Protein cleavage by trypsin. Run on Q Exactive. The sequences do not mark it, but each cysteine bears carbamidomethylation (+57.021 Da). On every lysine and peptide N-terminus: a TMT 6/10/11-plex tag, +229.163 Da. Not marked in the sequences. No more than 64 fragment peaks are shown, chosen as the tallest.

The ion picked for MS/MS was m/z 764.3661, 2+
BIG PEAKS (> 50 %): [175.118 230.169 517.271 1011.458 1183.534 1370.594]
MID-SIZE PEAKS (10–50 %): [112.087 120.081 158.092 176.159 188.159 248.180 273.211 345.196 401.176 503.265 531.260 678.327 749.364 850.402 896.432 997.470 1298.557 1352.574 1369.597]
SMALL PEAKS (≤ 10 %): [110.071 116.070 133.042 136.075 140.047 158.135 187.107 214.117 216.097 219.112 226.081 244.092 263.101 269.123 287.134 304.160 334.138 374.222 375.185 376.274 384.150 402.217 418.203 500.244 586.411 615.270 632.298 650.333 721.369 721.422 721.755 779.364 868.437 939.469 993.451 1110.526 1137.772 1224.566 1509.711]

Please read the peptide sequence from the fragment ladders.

The 2+ precursor ion, m/z 764.3661, has neutral mass 1526.718 Da.

y ladder from the C-terminus, baseline water + proton = 19.018:
y1 175.118: +156.100 = R
y2 304.160: +129.042 = E
y3 418.203: +114.043 = N
y4 517.271: +99.068 = V
y5 632.298: +115.027 = D
y6 779.364: +147.066 = F
y7 850.402: +71.038 = A
y8 997.470: +147.068 = F
y(n) 1183.534: +186.064 = a gap (could be W, or A + D, or E + G, in either order)
Last y ion to whole peptide (MH+): 344.19 = D with the terminal +229.16

Series: b; read from: N-terminus; start: a proton (1.007):
b1 345.196: +344.189 = D with the terminal +229.16
b2 402.217: +57.021 = G
b3 531.260: +129.043 = E
b4 678.327: +147.067 = F
b5 749.364: +71.037 = A
b6 896.432: +147.068 = F
b7 1011.458: +115.026 = D
b8 1110.526: +99.068 = V
b9 1224.566: +114.040 = N
Last b -> MH+ - H2O (whole peptide): 285.15 = a gap (could be E + R, or V + W, in either order)

Result: DGEFAFDVNER, 1526.720 Da (calculated).

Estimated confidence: firm, 99%
What each peak is:
175.12 → y1
304.16 → y2
418.20 → y3
517.27 → y4
632.30 → y5
779.36 → y6
850.40 → y7
997.47 → y8
1183.53 → y10
345.20 → b1
402.22 → b2
531.26 → b3
678.33 → b4
749.36 → b5
896.43 → b6
1011.46 → b7
1110.53 → b8
1224.57 → b9
158.09 → y1-NH3
287.13 → y2-NH3
401.18 → y3-NH3
500.24 → y4-NH3
615.27 → y5-NH3
993.45 → b7-H2O
374.22 → a2
503.27 → a3
650.33 → a4
721.37 → a5
868.44 → a6
214.12 → VN internal
216.10 → NE-CO internal
219.11 → FA internal
226.08 → NE-H2O internal
244.09 → NE internal
263.10 → FD internal
334.14 → GEF internal
112.09 → Imm-R-NH3
120.08 → Imm-F
230.17 → intact tag